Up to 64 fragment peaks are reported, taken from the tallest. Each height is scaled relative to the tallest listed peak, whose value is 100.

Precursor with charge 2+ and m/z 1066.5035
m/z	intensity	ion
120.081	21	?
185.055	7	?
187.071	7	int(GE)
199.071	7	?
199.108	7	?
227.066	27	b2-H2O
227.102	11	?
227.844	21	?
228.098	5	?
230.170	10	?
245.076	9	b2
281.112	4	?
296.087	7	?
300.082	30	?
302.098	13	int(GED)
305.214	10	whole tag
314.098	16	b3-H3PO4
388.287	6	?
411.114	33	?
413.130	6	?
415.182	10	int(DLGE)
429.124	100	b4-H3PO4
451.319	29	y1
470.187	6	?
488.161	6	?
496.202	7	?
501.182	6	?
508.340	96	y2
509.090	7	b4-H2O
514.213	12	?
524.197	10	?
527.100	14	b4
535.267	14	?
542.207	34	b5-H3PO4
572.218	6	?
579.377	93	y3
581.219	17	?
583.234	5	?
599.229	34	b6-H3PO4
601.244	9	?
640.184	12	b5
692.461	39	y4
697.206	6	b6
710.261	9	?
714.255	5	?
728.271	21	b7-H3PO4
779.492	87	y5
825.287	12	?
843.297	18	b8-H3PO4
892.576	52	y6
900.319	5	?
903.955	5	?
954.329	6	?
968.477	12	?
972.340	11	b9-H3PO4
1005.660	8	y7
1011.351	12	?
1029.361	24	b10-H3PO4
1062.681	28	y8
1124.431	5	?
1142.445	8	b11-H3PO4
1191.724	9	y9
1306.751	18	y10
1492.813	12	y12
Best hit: (ac)-SDS(ph)DLGEDEGLLSLAGK(tmtpro)
Est. probability: 0.75
Alternative assignments: (ac)-S(ph)DSDLGEDEGLLSLAGK(tmtpro) - 0.25
Protein match: Homeobox protein TGIF2 (TGIF2, Q9GZN2); Position in protein: 2-18; Protein's organism: Homo sapiens; Observed mass: 2130.992 Da

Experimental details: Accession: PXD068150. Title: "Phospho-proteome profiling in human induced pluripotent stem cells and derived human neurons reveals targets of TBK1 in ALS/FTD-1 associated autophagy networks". In terms of species, the sample is from Homo sapiens. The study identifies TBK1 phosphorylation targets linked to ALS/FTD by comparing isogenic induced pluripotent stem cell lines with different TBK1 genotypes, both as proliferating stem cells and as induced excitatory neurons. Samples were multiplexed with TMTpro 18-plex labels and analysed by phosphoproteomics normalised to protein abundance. The sample: method: TMTpro 18-plex, Orbitrap HCD MS2. Proteins were cut into peptides with trypsin. Fragmentation by HCD.